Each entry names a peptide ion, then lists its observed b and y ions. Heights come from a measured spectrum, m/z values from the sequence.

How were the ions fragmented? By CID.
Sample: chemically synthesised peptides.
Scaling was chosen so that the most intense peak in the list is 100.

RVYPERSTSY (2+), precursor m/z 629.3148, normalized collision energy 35
	182.081 (9) = y1
	256.177 (7) = b2
	269.113 (30) = y2
	323.171 (4) = b5(2+)
	370.161 (4) = y3
	371.672 (5) = y6(2+)
	401.222 (80) = b6(2+)
	419.240 (82) = b3
	420.198 (12) = y7(2+)
	444.738 (23) = b7(2+)
	457.193 (7) = y4
	495.262 (25) = b8(2+)
	501.730 (12) = y8(2+)
	516.293 (32) = b4
	538.778 (79) = b9(2+)
	551.264 (2) = y9(2+)
	613.294 (100) = y5
	645.336 (96) = b5
	742.337 (7) = y6
	801.437 (9) = b6
	839.389 (70) = y7
	1002.453 (73) = y8
	1076.548 (2) = b9
	1101.521 (64) = y9

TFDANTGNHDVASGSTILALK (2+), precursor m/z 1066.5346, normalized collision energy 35
	331.234 (9) = y3
	364.150 (3) = b3
	435.187 (2) = b4
	444.318 (20) = y4
	480.790 (2) = y10(2+)
	549.230 (3) = b5
	557.402 (7) = y5
	622.271 (2) = b12(2+)
	650.278 (3) = b6
	656.367 (5) = y13(2+)
	658.450 (9) = y6
	665.787 (4) = b13(2+)
	694.297 (4) = b14(2+)
	707.299 (4) = b7
	713.388 (3) = y14(2+)
	737.813 (3) = b15(2+)
	741.899 (6) = y15(2+)
	745.482 (7) = y7
	788.337 (3) = b16(2+)
	792.423 (18) = y16(2+)
	802.503 (23) = y8
	821.342 (5) = b8
	844.879 (7) = b17(2+)
	849.444 (22) = y17(2+)
	884.963 (100) = y18(2+)
	889.535 (48) = y9
	901.421 (9) = b18(2+)
	936.940 (11) = b19(2+)
	942.477 (44) = y19(2+)
	958.401 (26) = b9
	960.572 (80) = y10
	993.482 (7) = b20(2+)
	1016.011 (6) = y20(2+)
	1059.641 (7) = y11
	1073.428 (24) = b10
	1172.497 (60) = b11
	1174.668 (61) = y12
	1243.534 (53) = b12
	1311.727 (53) = y13
	1330.566 (14) = b13
	1387.587 (8) = b14
	1425.770 (18) = y14
	1474.619 (9) = b15
	1482.791 (46) = y15
	1575.667 (6) = b16
	1583.839 (23) = y16
	1688.751 (23) = b17
	1697.882 (5) = y17
	1768.919 (1) = y18
	1801.835 (37) = b18
	1872.872 (31) = b19
	1883.946 (2) = y19
	1985.956 (9) = b20

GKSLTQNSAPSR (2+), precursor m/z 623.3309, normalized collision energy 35
	186.124 (13) = b2
	262.151 (3) = y2
	273.156 (6) = b3
	359.204 (80) = y3
	386.240 (14) = b4
	430.241 (37) = y4
	487.287 (9) = b5
	517.273 (34) = y5
	594.820 (4) = y11(2+)
	615.346 (41) = b6
	631.316 (41) = y6
	729.389 (10) = b7
	759.374 (63) = y7
	816.421 (11) = b8
	860.422 (100) = y8
	887.458 (46) = b9
	973.506 (41) = y9
	984.511 (1) = b10
	1060.538 (100) = y10
	1071.543 (4) = b11

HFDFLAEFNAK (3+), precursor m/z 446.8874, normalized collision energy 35
	147.113 (4) = y1
	200.584 (2) = b3(2+)
	218.150 (2) = y2
	240.134 (2) = y4(2+)
	274.119 (2) = b4(2+)
	285.135 (1) = b2
	304.656 (18) = y5(2+)
	330.661 (90) = b5(2+)
	332.193 (17) = y3
	340.174 (76) = y6(2+)
	366.179 (81) = b6(2+)
	396.716 (5) = y7(2+)
	400.162 (8) = b3
	430.701 (98) = b7(2+)
	470.250 (7) = y8(2+)
	479.261 (56) = y4
	504.235 (4) = b8(2+)
	547.230 (86) = b4
	561.256 (3) = b9(2+)
	596.775 (37) = b10(2+)
	601.298 (2) = y10(2+)
	608.304 (73) = y5
	660.314 (86) = b5
	679.341 (100) = y6
	731.351 (18) = b6
	860.394 (2) = b7